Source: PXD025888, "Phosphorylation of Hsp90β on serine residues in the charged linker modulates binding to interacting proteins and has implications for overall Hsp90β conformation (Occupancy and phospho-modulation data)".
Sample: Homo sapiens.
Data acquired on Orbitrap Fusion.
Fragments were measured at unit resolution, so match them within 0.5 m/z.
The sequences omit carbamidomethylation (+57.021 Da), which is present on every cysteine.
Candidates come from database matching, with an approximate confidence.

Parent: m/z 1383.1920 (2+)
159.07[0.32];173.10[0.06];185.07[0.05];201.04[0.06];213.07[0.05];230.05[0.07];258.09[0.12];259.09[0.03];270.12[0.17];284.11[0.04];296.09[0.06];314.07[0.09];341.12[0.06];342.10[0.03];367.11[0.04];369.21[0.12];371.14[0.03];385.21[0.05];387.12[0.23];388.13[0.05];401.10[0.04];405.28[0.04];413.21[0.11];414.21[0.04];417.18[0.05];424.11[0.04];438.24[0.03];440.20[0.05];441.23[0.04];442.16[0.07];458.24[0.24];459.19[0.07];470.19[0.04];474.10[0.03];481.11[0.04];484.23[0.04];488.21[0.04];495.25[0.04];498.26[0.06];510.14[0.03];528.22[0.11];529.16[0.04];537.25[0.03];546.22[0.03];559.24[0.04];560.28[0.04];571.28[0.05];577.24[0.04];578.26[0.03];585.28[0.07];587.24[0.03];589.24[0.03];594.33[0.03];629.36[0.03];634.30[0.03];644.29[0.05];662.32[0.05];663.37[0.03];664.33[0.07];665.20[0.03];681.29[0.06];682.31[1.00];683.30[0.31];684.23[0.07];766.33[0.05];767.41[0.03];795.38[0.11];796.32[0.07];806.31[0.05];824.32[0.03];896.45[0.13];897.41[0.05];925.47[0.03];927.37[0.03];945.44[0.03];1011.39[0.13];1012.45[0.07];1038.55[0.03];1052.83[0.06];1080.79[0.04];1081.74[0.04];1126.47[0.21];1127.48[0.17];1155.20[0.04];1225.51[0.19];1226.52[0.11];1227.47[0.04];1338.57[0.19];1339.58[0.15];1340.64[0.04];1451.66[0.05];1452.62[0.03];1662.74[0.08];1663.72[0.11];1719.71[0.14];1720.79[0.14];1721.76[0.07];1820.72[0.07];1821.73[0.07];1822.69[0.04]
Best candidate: SIWAFGPDATGPNILVDDTLPSEVDK[+8.0142] (0.99)
Chemical formula: C118[13C]6H189N27[15N]2O42; Monoisotopic mass: 2764.3687 Da; Mass error: +0.3 ppm; Bonds covered: 19 of 25; Source protein: 116 kDa U5 small nuclear ribonucleoprotein component (EFTUD2, Q15029); Precursor neutral mass: 2764.369 Da; Order taken from the database: S1-I2, F5-G6, P7-A9, P12-N13, D25-K26
Peak assignments: y2 = 270.12 | y3 = 369.21 | y4 = 498.26 | y5 = 585.28 | y6 = 682.31 | y7 = 795.38 | y8 = 896.45 | y9 = 1011.39 | y10 = 1126.47 | y11 = 1225.51 | y12 = 1338.57 | y13 = 1451.66 | y15 = 1662.74 | y16 = 1719.71 | b2 = 201.04 | b3 = 387.12 | b4 = 458.24 | b6 = 662.32 | b9 = 945.44 | y4-NH3 = 481.11 | y6-H2O = 664.33 | b4-H2O = 440.20 | b5-H2O = 587.24 | b6-H2O = 644.29 | b9-H2O = 927.37 | a2 = 173.10 | a5 = 577.24 | a6 = 634.30 | imm(W) = 159.07 | b3 iso1 = 388.13 | b4 iso1 = 459.19 | y6 iso1 = 683.30 | y7 iso1 = 796.32 | y8 iso1 = 897.41 | y9 iso1 = 1012.45 | y10 iso1 = 1127.48 | y11 iso1 = 1226.52 | y12 iso1 = 1339.58 | y13 iso1 = 1452.62 | y16 iso1 = 1720.79